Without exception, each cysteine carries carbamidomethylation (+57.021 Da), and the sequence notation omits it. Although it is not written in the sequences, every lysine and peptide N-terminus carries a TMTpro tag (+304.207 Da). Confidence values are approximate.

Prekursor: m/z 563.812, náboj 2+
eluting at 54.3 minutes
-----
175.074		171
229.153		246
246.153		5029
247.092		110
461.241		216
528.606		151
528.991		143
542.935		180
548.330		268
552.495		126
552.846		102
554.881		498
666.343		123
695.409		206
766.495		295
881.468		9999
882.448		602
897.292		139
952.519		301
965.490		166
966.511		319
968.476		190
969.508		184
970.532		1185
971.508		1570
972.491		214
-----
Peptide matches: {"GVSFADAR": "almost certain, 98%"}
Elemental formula: C43[13C]7H80N12[15N]2O15 | Theoretical neutral mass: 1125.6103 Da
Peak identities: 246.153 is y2; 548.330 is b3; 666.343 is y6; 695.409 is b4; 881.468 is b6; 952.519 is b7

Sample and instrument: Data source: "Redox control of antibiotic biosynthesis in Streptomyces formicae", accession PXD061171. The biological material was derived from Streptomyces formicae. Experimental condition: material: whole-cell biomass; medium: SFM agar; time: 5 days growth. Protease used: trypsin. For these measurements the instrument was Orbitrap Eclipse and fragmentation was done by CID.